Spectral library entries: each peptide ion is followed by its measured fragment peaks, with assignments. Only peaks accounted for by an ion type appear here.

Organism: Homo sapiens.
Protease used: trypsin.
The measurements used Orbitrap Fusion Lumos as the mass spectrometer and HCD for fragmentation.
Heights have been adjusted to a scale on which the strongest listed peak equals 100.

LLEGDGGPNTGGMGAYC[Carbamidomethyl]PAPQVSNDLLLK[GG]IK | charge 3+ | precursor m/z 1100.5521
199.181 13 a2
226.118 22 internal PQ
227.175 9 b2
260.197 14 y2
325.187 15 internal PQV
329.128 20 internal C[Carbamidomethyl]PA
356.223 9 b3
502.335 22 y3
528.271 9 b5
615.419 15 y4
741.439 68 y12++
741.940 78 y12++ iso1
825.482 21 y14++
825.986 29 y14++ iso1
841.592 13 y6
905.509 9 y15++
954.452 11 b10
1070.669 11 y8
1157.686 50 y9
1199.524 9 b13
1256.754 19 y10
1257.752 20 y10 iso1
1309.579 10 b15-H2O
1327.596 22 b15
1384.831 10 y11
1473.649 10 b16-NH3
1481.866 100 y12
1490.655 14 b16
1649.957 41 y14
Confidence: 99%